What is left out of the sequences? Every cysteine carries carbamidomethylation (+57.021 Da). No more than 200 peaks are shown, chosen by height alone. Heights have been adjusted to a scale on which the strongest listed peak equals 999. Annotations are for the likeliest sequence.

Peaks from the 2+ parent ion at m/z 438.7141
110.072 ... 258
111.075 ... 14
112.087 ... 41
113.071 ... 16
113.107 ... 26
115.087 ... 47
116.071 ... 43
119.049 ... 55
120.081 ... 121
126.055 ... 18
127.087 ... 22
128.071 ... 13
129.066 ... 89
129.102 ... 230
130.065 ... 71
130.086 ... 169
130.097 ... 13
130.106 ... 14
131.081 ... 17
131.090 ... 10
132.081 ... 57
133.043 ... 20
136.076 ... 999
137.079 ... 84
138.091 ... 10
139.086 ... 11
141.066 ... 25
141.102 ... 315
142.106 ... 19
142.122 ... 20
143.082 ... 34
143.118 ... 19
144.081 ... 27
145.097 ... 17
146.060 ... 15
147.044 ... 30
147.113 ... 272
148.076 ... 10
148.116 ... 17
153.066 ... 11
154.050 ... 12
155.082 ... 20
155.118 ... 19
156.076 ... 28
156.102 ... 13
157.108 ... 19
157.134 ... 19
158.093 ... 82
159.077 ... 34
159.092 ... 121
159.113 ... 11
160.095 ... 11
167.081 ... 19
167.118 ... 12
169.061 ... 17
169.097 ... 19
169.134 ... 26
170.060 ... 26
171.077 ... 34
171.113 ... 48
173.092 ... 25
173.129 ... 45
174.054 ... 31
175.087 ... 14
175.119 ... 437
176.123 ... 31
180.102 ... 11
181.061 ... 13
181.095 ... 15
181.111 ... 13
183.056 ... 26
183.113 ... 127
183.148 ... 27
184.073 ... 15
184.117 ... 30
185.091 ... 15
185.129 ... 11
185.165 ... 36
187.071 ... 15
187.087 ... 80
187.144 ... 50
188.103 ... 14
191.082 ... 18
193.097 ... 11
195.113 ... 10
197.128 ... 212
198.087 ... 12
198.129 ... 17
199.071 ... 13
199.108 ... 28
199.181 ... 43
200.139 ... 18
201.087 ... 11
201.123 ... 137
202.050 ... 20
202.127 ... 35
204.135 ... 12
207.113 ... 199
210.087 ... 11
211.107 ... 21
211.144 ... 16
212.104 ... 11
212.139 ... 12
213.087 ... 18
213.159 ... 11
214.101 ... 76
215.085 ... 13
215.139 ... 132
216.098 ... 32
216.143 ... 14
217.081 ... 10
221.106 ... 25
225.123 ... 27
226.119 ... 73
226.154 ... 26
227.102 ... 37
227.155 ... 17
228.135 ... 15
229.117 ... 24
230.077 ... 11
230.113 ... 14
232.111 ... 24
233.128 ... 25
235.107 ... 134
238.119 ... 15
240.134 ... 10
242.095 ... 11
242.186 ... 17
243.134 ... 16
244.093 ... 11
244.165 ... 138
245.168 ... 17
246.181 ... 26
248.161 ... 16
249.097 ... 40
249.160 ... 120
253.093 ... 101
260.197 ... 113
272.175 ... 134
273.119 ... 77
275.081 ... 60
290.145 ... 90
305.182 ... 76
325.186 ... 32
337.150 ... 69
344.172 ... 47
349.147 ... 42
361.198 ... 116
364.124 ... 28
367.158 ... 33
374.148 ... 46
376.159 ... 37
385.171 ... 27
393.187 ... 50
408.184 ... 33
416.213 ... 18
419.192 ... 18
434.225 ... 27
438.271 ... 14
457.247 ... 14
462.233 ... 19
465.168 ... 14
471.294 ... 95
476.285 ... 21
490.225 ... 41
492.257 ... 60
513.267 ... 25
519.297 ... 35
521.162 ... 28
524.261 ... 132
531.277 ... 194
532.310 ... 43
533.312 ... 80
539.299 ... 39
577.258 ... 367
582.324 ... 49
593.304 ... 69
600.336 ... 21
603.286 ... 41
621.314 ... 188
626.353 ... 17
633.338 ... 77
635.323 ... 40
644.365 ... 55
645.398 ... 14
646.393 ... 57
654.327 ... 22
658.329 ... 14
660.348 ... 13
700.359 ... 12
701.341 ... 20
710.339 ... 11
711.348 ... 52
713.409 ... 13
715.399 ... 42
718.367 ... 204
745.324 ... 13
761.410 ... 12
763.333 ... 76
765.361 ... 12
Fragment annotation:
| m/z | ion |
|---|---|
| 112.087 | immonium R-NH3 |
| 157.108 | y1-H2O |
| 158.093 | y1-NH3 |
| 159.092 | immonium W |
| 160.095 | immonium W M+1 |
| 175.119 | y1 |
| 176.123 | y1 M+1 |
| 272.175 | a2 |
| 273.119 | y2-NH3 |
| 290.145 | y2 |
| 419.192 | y3 |
| 490.225 | y4 |
| 577.258 | y5 |
| 745.324 | y6-H2O |
| 763.333 | y6 |
Top candidate: LWSAEDR
Conf.: probable
Modified residues: none; Formula: C38H57N11O13; Intensity explained: 15%; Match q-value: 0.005; Observed mass: 875.414 Da; Order not fixed by the main ion series: none

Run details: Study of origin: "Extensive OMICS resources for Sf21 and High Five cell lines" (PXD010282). The study's record names Spodoptera frugiperda and Trichoplusia ni. Experimental condition: strain: Sf21; material: cells; extract: tryptic peptides, high pH reversed-phase prefractionated; method: MaxQuant Andromeda peak list, HCD FTMS. Digest: trypsin. Note that fragments of known charge are reported as if singly charged.